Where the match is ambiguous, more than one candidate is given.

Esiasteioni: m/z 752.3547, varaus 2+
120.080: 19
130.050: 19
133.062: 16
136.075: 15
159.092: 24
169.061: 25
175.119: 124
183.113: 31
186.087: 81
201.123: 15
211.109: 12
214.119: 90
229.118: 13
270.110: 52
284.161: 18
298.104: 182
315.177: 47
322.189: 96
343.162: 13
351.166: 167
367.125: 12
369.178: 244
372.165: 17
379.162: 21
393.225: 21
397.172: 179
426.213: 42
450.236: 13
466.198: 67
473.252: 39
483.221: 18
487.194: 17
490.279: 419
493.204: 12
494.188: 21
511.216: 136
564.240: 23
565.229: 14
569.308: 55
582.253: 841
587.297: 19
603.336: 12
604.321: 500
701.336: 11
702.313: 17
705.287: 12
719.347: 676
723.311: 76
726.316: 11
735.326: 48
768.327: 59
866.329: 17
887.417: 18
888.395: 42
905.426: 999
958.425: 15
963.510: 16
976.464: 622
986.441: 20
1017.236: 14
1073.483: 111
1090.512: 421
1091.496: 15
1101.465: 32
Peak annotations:
905.426	y7
582.253	b6-NH3
719.347	y6
976.464	y8
604.321	y5
1090.512	y9
490.279	y4
298.104	b3-NH3
397.172	b4-NH3
511.216	b5-NH3
175.119	y1
1073.483	y9-NH3
322.189	y2
214.119	int VN
186.087	b2
768.327	b7-NH3
888.395	y7-NH3
473.252	y4-NH3
169.061	b2-NH3
159.092	W immonium
393.225	y3
120.080	F immonium
587.297	y5-NH3
887.417	y7-H2O
372.165	int NAW
487.194	int NAWD
201.123	int EV-CO
229.118	int EV
343.162	int EVN
211.109	int EV-H2O
701.336	y6-H2O
Best candidate: QGEVNAWDNPAFR
Est. probability: 99%
Runners-up: none
Modified residues: none; Molecular formula: C66H94N20O21; Monoisotopic mass: 1502.6902 Da; Backbone bonds with an ion: 10 of 12; Taxon: Sordaria macrospora; Precursor neutral mass: 1502.695 Da; Order not fixed by the main ion series: Q1-G2, E3-V4

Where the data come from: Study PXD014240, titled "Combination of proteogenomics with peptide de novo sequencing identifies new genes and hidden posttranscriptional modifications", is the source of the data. The sample derives from Sordaria macrospora. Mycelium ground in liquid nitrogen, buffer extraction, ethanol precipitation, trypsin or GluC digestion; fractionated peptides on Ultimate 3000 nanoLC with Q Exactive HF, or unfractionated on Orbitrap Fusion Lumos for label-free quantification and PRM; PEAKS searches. Peptides were generated by digestion with trypsin.